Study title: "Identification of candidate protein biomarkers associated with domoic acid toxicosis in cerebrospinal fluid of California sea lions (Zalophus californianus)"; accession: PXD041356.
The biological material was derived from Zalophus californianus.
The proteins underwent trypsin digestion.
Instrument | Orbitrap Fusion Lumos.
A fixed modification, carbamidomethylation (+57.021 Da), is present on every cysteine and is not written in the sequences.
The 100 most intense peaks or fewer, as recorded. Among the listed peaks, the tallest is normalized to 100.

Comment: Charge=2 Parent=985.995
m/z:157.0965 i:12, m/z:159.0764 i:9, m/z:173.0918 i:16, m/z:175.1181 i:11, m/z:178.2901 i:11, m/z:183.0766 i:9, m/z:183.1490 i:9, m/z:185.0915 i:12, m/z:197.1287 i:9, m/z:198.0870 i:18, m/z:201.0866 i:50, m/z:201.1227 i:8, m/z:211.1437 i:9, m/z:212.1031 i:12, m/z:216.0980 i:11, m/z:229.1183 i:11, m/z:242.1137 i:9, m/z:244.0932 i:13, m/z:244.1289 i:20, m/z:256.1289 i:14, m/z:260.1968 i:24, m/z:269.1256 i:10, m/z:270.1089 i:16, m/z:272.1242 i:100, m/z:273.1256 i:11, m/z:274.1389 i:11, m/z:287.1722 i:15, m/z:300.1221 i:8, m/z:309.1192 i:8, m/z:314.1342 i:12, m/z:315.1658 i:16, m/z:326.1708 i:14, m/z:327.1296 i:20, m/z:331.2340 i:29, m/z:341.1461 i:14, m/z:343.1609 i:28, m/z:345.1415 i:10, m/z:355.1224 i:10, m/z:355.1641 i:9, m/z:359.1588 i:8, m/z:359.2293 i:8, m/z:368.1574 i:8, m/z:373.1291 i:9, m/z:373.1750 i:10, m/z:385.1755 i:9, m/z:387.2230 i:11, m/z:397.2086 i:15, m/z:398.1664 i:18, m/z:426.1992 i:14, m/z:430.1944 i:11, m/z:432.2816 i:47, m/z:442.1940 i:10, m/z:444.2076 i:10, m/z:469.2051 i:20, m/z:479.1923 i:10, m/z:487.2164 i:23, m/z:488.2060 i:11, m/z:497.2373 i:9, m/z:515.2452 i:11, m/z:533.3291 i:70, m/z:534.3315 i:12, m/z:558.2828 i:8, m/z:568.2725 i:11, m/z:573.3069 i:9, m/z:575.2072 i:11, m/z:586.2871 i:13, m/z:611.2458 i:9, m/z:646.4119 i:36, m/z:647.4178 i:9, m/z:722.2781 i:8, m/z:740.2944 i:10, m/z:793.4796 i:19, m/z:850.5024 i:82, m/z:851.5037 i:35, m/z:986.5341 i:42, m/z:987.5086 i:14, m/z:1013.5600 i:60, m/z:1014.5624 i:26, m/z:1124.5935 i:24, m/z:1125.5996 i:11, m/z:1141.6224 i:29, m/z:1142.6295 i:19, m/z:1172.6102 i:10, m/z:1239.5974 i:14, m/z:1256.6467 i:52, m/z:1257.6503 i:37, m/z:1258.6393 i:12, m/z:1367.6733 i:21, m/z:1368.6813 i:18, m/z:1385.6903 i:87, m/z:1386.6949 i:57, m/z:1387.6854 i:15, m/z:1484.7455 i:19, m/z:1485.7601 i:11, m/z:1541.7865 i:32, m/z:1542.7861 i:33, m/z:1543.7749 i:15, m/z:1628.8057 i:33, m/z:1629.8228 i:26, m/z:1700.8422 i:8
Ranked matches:
#1 AAEASGVEDQYGFLTTAIK: 0.98
PTMs: none; Elemental formula: C87H135N21O31; Theoretical neutral mass: 1969.9633 Da; Protein: Microtubule-associated protein 1B isoform X1 (MAP1B, A0A6J2E0P3); Location: 1051-1069; Organism: Zalophus californianus; Neutral mass: 1969.975 Da
Annotation: {"272.1242": "b3", "1385.6903": "y12", "850.5024": "y8", "533.3291": "y5", "1013.5600": "y9", "1386.6949": "y12 M+1", "1256.6467": "y11", "201.0866": "int(AE)", "432.2816": "y4", "1257.6503": "y11 M+1", "646.4119": "y6", "851.5037": "y8 M+1", "1628.8057": "y15", "1542.7861": "y14 M+1", "1541.7865": "y14", "1141.6224": "y10", "331.2340": "y3", "343.1609": "b4", "1014.5624": "y9 M+1", "1629.8228": "y15 M+1", "1124.5935": "y10-17", "260.1968": "y2", "487.2164": "b6", "1367.6733": "y12-18", "469.2051": "b6-18", "244.1289": "a3", "793.4796": "y7", "1484.7455": "y13", "1142.6295": "y10 M+1", "198.0870": "int(ASG-18)", "1368.6813": "y12-18 M+1", "173.0918": "int(TA)", "315.1658": "a4", "256.1289": "int(TTA-18)", "244.0932": "int(DQ)", "586.2871": "b7", "157.0965": "int(GV)", "534.3315": "y5 M+1", "273.1256": "b3 M+1", "1485.7601": "y13 M+1", "229.1183": "int(VE)", "1125.5996": "y10-17 M+1", "216.0980": "int(ASG)", "274.1389": "int(TTA)", "387.2230": "int(LTTA)", "568.2725": "b7-18", "430.1944": "b5", "345.1415": "int(EASG)", "159.0764": "int(AS)", "183.0766": "int(AE-18)", "647.4178": "y6 M+1", "359.1588": "int(AEAS)", "368.1574": "int(YGF)", "201.1227": "int(VE-28)"}